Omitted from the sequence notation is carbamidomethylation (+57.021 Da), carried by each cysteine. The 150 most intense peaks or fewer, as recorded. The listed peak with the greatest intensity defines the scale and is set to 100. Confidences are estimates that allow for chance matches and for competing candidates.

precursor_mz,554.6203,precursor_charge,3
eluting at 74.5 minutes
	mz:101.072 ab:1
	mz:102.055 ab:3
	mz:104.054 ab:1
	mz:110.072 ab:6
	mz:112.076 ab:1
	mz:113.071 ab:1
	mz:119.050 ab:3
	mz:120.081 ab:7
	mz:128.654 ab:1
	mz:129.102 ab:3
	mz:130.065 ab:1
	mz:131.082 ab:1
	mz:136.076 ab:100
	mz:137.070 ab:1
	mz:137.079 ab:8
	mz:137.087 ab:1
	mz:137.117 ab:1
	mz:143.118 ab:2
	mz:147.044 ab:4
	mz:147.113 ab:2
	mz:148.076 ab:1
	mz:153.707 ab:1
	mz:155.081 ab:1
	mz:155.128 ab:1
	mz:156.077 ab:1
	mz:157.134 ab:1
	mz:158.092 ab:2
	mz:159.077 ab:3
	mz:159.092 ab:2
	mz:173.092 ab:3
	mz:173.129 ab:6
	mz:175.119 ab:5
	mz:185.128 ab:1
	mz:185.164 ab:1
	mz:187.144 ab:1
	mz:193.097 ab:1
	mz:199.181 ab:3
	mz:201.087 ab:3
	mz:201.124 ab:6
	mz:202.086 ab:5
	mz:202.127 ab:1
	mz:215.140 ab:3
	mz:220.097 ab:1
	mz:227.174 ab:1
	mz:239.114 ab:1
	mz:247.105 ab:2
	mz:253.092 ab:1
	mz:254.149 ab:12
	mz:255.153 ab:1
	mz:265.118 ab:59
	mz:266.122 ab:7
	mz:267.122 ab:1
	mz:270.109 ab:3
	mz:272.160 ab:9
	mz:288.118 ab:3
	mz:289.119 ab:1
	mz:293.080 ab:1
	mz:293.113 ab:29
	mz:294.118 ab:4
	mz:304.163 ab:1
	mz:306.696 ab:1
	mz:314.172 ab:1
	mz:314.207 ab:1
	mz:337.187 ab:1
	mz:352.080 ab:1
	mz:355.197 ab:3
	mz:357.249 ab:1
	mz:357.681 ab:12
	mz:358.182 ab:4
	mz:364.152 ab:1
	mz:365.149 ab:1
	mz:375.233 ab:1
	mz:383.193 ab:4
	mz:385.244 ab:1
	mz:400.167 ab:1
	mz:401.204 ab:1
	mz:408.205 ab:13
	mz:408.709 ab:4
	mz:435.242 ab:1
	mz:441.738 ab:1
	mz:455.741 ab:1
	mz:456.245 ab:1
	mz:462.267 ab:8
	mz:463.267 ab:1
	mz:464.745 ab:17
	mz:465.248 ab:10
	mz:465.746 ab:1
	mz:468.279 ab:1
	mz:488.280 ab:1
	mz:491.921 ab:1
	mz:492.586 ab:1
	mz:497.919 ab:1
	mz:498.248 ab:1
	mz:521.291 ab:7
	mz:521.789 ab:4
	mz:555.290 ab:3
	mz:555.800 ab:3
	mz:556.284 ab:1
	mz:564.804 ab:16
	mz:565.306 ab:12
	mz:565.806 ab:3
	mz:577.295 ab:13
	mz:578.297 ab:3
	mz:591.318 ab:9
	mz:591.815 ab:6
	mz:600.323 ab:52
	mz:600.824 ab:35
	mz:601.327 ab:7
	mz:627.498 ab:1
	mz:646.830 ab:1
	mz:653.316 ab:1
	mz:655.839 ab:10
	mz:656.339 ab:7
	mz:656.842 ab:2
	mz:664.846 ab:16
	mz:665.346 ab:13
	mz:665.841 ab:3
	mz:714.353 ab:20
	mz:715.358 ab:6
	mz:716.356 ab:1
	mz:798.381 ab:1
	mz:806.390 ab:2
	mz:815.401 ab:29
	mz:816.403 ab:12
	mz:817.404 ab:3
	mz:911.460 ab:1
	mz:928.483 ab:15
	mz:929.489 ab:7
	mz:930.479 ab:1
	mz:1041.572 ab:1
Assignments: 175.12 [y1], 375.23 [y3], 462.27 [y4], 577.30 [y5], 714.35 [y6], 357.68 [y6++], 815.40 [y7], 408.21 [y7++], 928.48 [y8], 464.75 [y8++], 1041.57 [y9], 521.29 [y9++], 564.80 [y10++], 600.32 [y11++], 664.85 [y12++], 497.92 [y13+++], 158.09 [y1-NH3], 798.38 [y7-NH3], 911.46 [y8-NH3], 455.74 [y8-H2O++], 591.32 [y11-H2O++], 655.84 [y12-H2O++], 159.08 [b2-NH3++], 143.12 [a1], 173.09 [int(EA-CO)], 173.13 [int(SI-CO)], 187.14 [int(LT-CO)], 199.18 [int(IL-CO)], 201.09 [int(EA)], 201.12 [int(SI)], 215.14 [int(LT)], 227.17 [int(IL)], 239.11 [int(TH)], 253.09 [int(HD)], 254.15 [int(ASI-H2O)], 265.12 [int(YE-CO)], 270.11 [int(EAS-H2O)], 272.16 [int(ASI)], 288.12 [int(EAS)], 293.11 [int(YE)], 314.21 [int(SIL)], 364.15 [int(YEA)], 385.24 [int(ASIL)], 401.20 [int(EASI)], 102.06 [imm(E)], 110.07 [imm(H)], 136.08 [imm(Y)], 137.08 [imm(Y) iso1], 202.13 [int(SI) iso1], 255.15 [int(ASI-H2O) iso1], 266.12 [int(YE-CO) iso1], 289.12 [int(EAS) iso1], 294.12 [int(YE) iso1], 358.18 [y6++ iso1], 408.71 [y7++ iso1], 463.27 [y4 iso1], 465.25 [y8++ iso1], 465.75 [y8++ iso2], 498.25 [y13+++ iso1], 521.79 [y9++ iso1], 565.31 [y10++ iso1], 565.81 [y10++ iso2], 578.30 [y5 iso1], 591.82 [y11-H2O++ iso1], 600.82 [y11++ iso1], 601.33 [y11++ iso2], 656.34 [y12-H2O++ iso1], 656.84 [y12-H2O++ iso2], 665.35 [y12++ iso1], 665.84 [y12++ iso2], 715.36 [y6 iso1], 716.36 [y6 iso2], 816.40 [y7 iso1], 817.40 [y7 iso2], 929.49 [y8 iso1]
Peptide call: [Acetyl]-KYEASILTHDSSIR
Assignment confidence: fairly confident
Other possibilities: K[Acetyl]YEASILTHDSSIR - doubtful
These differ only in where the modification sits.
Molecular formula: C72H116N20O25; Explained intensity: 90%; Source protein: Fibrinogen gamma chain (FGG, P02679); Protein positions: 121-134; Organism: Homo sapiens; Neutral mass: 1660.839 Da; Stretches of unproven order: S12-I13

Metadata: organism=Homo sapiens. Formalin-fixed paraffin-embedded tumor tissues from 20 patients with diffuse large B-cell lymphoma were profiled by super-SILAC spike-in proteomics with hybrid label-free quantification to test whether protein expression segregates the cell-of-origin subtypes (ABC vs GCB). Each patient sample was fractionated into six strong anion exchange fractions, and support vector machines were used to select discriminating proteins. Sample details: material: formalin-fixed paraffin-embedded tumor tissue; clinical group: diffuse large B-cell lymphoma; mixed: patient tumor and super-SILAC cell line standard; extract: tryptic peptides, strong anion exchange fractionation. Peptide fragmentation: HCD.